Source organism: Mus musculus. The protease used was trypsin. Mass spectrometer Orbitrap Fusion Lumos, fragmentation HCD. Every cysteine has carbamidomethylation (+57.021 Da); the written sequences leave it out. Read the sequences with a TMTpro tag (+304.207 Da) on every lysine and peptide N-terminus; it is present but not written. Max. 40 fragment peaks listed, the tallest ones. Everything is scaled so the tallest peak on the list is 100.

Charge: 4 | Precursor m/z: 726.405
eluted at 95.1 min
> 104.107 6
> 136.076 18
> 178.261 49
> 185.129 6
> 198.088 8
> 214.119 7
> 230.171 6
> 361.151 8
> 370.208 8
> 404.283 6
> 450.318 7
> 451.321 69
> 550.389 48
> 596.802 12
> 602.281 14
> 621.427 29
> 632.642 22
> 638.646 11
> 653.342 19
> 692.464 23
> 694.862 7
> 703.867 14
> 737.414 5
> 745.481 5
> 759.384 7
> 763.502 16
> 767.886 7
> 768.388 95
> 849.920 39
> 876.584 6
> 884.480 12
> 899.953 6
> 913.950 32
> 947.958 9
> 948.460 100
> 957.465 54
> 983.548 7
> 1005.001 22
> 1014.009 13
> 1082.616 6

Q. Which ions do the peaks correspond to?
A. y1 +K 451.321, y2 +V 550.389, y3 +A 621.427, y4 +A 692.464, y5 +A 763.502, y6 +L 876.584, b1 +V 404.283, b7 2+ 596.802, b8 2+ +I 653.342, b9 2+ +T 703.867, b10 2+ +E 768.388, b11 2+ +Y 849.920, b12 2+ +Q 913.950, b13 2+ +S 957.465, b14 2+ +I 1014.009, b9-H2O 2+ 694.862, b10-H2O 2+ 759.384, b13-H2O 2+ 948.460, b14-H2O 2+ 1005.001, internal LA 185.129, internal AAA 214.119, imm(Y) 136.076

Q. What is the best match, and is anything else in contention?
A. VWSRDEDITEYQSILAAAVK, 99%